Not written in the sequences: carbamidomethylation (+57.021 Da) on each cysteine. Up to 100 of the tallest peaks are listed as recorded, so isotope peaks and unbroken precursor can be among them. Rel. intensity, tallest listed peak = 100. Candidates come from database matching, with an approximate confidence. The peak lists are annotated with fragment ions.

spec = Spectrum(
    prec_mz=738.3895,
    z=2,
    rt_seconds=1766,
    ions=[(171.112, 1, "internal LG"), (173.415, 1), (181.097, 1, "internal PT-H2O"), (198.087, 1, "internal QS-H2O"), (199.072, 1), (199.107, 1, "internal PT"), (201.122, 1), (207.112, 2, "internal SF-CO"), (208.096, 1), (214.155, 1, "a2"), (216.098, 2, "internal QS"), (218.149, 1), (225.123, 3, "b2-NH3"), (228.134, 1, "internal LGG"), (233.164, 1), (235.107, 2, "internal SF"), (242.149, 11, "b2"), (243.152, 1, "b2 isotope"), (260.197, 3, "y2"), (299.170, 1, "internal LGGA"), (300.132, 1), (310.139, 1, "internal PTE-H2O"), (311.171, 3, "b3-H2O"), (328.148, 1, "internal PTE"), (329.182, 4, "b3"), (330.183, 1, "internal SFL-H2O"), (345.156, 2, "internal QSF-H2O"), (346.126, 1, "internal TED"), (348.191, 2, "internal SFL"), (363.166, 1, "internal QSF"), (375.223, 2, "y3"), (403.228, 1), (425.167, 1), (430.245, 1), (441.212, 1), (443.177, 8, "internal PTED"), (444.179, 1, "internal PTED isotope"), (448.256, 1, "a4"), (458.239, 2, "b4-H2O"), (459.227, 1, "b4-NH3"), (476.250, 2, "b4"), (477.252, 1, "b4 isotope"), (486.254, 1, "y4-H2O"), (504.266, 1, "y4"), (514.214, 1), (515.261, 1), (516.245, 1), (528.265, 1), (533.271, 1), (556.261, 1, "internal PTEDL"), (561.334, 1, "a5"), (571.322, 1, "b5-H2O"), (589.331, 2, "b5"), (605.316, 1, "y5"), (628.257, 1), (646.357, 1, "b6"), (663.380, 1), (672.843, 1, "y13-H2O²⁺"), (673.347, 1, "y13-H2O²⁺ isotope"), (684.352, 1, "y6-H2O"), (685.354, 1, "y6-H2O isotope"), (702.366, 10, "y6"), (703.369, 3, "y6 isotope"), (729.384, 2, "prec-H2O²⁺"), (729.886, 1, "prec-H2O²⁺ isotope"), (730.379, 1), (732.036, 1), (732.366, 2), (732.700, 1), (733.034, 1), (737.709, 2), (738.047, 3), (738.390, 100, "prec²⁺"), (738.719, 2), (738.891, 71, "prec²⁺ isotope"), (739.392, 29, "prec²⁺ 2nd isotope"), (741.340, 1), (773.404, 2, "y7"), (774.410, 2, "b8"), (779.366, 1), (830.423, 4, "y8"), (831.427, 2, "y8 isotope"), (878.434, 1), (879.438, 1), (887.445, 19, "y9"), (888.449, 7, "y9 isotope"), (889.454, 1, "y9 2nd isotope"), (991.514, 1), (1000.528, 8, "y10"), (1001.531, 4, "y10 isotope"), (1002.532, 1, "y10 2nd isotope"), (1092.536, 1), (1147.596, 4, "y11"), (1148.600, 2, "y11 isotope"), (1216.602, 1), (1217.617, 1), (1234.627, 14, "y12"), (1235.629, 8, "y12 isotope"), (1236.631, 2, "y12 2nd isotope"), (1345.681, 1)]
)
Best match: IQSFLGGAPTEDLK
Reliability: almost certain
Modifications: none | Elemental formula: C66H106N16O22 | Error: -1.6 ppm | Bond coverage: 11 of 13 | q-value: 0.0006 | From protein: Mesothelin (MSLN, Q13421) | Protein positions: 504-517

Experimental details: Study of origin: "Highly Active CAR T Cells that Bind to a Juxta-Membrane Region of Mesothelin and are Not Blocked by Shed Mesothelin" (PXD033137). Derived from Homo sapiens. Sample details: material: ascites; extract: anti-MSLN affinity-purified shed MSLN, trypsin digest; fraction: fraction 4. The protease used was trypsin. The measurements were made on Orbitrap Fusion.